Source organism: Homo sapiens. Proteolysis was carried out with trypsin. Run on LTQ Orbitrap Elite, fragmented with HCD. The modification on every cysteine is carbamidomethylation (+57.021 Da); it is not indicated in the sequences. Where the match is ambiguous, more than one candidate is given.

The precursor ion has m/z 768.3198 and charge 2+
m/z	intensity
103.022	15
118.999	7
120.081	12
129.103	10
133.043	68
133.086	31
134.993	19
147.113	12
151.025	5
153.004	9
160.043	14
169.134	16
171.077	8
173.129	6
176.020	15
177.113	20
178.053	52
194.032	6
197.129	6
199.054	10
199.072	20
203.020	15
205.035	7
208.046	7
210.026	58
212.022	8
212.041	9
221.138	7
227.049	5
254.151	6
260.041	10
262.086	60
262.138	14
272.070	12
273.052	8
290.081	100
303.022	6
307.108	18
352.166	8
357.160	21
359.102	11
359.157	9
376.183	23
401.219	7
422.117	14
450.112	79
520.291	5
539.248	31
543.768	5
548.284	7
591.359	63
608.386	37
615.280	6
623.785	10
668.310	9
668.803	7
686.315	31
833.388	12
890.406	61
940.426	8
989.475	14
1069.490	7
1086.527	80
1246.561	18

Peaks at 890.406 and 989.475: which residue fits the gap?
The difference is 99.069, which corresponds to valine (V), residue mass 99.068.

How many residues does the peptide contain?
The peptide is 12 residues long.

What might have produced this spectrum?
CECPVGFFYNDK (99%)

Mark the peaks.
y1 at 147.113, y2 at 262.138, y3 at 376.183, y4 at 539.248, y5 at 686.315, y6 at 833.388, y7 at 890.406, y8 at 989.475, y9 at 1086.527, y9^2 at 543.768, y10 at 1246.561, y10^2 at 623.785, b2 at 290.081, b3 at 450.112, y1-H2O at 129.103, y3-NH3 at 359.157, y5-H2O at 668.310, b2-H2O at 272.070, a1 at 133.043, a2 at 262.086, a3 at 422.117, int PV-CO at 169.134, int PV at 197.129, int PVG at 254.151, int GFF at 352.166, int CPV at 357.160, int PVGF at 401.219, int PVGFF at 548.284, imm. F at 120.081

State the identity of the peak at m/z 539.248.
For m/z 539.248, the assignment is y4: the last 4 residues (YNDK), charge 1+.